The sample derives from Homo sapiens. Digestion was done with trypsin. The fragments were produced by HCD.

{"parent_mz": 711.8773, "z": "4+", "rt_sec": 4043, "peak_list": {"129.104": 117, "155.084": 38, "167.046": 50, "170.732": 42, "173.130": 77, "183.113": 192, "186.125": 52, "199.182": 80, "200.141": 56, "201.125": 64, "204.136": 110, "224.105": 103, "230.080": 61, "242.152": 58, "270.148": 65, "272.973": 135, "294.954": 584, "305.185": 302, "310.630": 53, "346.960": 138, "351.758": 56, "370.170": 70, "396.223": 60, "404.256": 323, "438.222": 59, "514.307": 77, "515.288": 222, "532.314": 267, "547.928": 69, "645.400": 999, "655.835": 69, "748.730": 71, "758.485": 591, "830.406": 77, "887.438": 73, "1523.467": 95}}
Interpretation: ISSPGLQLWTHYDVM[+15.9949]DNLLIQVTGK
Posterior probability: 90%
Modifications: oxidation on M15
Elemental formula: C128H202N32O39S
Monoisotopic mass: 2843.4528 Da
Protein match: tRNA wybutosine-synthesizing protein 5 (TYW5, A2RUC4)
Location: 150-174
Protein's organism: Homo sapiens
Observed mass: 2843.480 Da
Order taken from the database: I1-S2, S3-L18, G24-K25
Explained peaks: 129.104 = y1-18; 155.084 = PG internal; 173.130 = a2; 183.113 = b2-18; 186.125 = y2-18; 201.125 = b2; 204.136 = y2; 230.080 = DN internal; 242.152 = LQ internal; 270.148 = b3-18; 305.185 = y3; 404.256 = y4; 514.307 = y5-18; 515.288 = y5-17; 532.314 = y5; 645.400 = y6; 758.485 = y7